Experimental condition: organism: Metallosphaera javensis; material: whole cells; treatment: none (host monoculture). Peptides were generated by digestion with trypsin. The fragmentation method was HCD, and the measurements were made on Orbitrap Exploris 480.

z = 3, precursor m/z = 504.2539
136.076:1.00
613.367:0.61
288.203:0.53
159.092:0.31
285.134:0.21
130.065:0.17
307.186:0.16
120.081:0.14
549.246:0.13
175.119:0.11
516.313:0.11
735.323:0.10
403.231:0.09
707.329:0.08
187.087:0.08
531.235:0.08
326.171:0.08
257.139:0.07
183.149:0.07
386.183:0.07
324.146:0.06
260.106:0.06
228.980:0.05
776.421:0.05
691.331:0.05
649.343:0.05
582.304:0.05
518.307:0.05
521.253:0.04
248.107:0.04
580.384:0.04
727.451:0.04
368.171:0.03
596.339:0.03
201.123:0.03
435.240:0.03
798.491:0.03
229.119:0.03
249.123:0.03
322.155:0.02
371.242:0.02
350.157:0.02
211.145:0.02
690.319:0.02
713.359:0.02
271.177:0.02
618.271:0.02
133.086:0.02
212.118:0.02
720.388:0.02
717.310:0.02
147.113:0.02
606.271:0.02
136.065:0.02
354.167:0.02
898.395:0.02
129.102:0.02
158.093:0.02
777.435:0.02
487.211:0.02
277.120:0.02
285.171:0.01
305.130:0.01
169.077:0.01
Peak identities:
ion	m/z
immonium F	120.081
immonium Y	136.076
y1-NH3	158.093
immonium W	159.092
y1	175.119
PL-CO internal	183.149
LD-CO internal	201.123
PL internal	211.145
LD internal	229.119
FT internal	249.123
a2	257.139
y2-NH3	271.177
b2	285.134
y2	288.203
y5++	307.186
PLD internal	326.171
b5++	368.171
b3	386.183
y3	403.231
y4	516.313
a4	521.253
b4-H2O	531.235
b4	549.246
y5-NH3	596.339
y5	613.367
a5	707.329
b5-H2O	717.310
b5	735.323
y6	776.421
b6	898.395
Plausible peptides: {"HFTYWYPLDLR": "99%"}
Elemental formula: C75H99N17O17
Matched intensity: 79%
Bonds covered: 9 of 10
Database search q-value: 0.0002
Neutral mass: 1509.740 Da
Likely also present: KPVVVGFAMFLM[Oxidation]R, 3+, precursor 504.28. Ions: y2 322.155, y3 435.240, b6 580.384, y4 582.304, b7 727.451, b8 798.491